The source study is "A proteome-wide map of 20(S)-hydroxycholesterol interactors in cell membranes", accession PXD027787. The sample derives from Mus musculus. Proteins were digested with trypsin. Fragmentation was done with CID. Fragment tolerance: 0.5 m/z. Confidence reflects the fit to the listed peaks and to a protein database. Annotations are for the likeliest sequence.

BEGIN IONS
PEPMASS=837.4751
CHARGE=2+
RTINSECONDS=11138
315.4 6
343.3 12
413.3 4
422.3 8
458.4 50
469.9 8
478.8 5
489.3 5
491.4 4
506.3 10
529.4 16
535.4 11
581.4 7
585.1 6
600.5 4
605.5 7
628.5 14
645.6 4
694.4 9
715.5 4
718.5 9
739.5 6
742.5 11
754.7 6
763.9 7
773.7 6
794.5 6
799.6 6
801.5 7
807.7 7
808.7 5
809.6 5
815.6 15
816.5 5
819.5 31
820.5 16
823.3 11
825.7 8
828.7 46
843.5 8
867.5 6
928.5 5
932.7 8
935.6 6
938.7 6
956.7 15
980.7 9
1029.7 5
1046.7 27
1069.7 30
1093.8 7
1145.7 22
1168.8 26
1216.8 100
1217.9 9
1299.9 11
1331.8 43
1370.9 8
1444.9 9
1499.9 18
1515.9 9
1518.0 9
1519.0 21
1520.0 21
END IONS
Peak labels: 315.4 a1; 343.3 b1; 458.4 b2; 489.3 y4-NH3; 506.3 y4; 529.4 b3; 600.5 a4; 605.5 y5; 628.5 b4; 718.5 y6; 742.5 b5; 815.6 a6; 828.7 p-H2O^2+; 843.5 b6; 932.7 y8; 938.7 b7-H2O; 956.7 b7; 1029.7 y9-NH3; 1046.7 y9; 1069.7 b8; 1145.7 y10; 1168.8 b9; 1216.8 y11; 1217.9 y11 isotope; 1299.9 b10; 1331.8 y12; 1370.9 b11; 1499.9 b12
Candidate: [+229.1629]-LDAVNTLLVMAER [99%]
PTMs: a TMT 6/10/11-plex tag on the N-terminus; Precursor mass error: -1.7 ppm; Backbone bonds with an ion: 12 of 12; Organism: Mus musculus; Neutral mass: 1672.936 Da